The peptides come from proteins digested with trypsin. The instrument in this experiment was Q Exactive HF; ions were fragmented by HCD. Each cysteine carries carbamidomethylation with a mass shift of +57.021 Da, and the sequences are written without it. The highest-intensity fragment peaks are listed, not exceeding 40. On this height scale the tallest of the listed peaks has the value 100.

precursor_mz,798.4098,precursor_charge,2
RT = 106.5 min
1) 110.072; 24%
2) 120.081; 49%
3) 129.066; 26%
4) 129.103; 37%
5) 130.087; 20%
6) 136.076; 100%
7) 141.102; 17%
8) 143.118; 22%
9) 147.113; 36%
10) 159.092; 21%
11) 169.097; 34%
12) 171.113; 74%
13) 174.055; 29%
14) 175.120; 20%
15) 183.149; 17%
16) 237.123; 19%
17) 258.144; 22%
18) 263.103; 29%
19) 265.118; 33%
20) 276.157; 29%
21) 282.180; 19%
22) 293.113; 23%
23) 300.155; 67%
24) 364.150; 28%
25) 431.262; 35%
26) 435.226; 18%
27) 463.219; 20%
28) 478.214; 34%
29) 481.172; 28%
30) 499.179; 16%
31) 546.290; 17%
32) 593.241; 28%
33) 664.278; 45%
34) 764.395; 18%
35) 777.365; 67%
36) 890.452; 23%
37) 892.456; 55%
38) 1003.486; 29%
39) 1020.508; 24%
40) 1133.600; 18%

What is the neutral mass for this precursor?
Neutral mass: 1594.805 Da; formula: (m/z − 1.00728) × 2.

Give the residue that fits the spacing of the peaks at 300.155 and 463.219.
The interval measures 163.064 and matches tyrosine (Y), residue mass 163.063.

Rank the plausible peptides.
VAEYIQGAFAN[Deamidated]GNIK
Confidence: high

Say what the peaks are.
- imm(F), 120.081
- internal GA, 129.066
- y1-H2O, 129.103
- y1-NH3, 130.087
- imm(Y), 136.076
- a2, 143.118
- y1, 147.113
- b2, 171.113
- internal EY-CO, 265.118
- internal EY, 293.113
- b3, 300.155
- internal AEY, 364.150
- y4, 431.262
- a4, 435.226
- b4, 463.219
- y5, 546.290
- y7, 764.395
- y9, 892.456
- y10-NH3, 1003.486
- y10, 1020.508
- y11, 1133.600

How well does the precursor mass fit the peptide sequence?
The deviation from the calculated m/z of 798.4068 is +3.7 ppm.

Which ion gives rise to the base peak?
You are looking at imm(Y) at m/z 136.076, which corresponds to the immonium ion of tyrosine.

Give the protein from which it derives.
Putative aminopeptidase W07G4.4 (lap-2, Q27245, Caenorhabditis elegans), residues 203 to 217.

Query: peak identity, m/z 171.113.
The ion b2 gives the peak at m/z 171.113; it corresponds to the first 2 residues (VA), charge 1+.